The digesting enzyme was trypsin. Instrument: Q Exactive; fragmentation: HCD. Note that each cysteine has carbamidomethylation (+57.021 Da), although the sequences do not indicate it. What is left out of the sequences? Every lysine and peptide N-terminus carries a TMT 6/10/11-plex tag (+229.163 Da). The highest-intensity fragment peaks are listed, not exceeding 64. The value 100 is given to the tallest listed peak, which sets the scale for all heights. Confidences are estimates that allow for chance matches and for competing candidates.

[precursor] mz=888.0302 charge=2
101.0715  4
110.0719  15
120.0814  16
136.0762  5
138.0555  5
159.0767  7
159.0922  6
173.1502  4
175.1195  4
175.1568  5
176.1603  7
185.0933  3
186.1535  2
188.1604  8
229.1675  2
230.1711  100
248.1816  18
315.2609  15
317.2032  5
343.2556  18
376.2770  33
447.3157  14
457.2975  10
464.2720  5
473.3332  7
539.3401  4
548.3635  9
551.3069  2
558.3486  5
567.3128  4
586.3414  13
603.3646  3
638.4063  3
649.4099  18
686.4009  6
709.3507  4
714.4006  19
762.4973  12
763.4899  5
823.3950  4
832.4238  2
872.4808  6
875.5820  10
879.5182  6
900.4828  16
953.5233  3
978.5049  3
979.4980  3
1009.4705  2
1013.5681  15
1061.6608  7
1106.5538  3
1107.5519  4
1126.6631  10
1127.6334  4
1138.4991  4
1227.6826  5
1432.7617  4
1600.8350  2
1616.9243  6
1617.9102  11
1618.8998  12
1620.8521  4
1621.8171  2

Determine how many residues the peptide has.
11 amino acid residues.

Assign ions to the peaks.
| m/z | ion |
|---|---|
| 376.2770 | y1 +K |
| 447.3157 | y2 +A |
| 548.3635 | y3 +T |
| 649.4099 | y4 +T |
| 762.4973 | y5 +L |
| 875.5820 | y6 +L |
| 1061.6608 | y7 +W |
| 343.2556 | b1 +I |
| 457.2975 | b2 +N |
| 586.3414 | b3 +E |
| 714.4006 | b4 +Q |
| 900.4828 | b5 +W |
| 1013.5681 | b6 +L |
| 1126.6631 | b7 +L |
| 315.2609 | a1 |
| 558.3486 | a3 |
| 872.4808 | a5 |
| 879.5182 | precursor-17(2+) |
| 101.0715 | immonium Q |
| 159.0922 | immonium W |
| 230.1711 | intact tag |

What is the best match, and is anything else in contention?
INEQWLLTTAK (prob. 99%)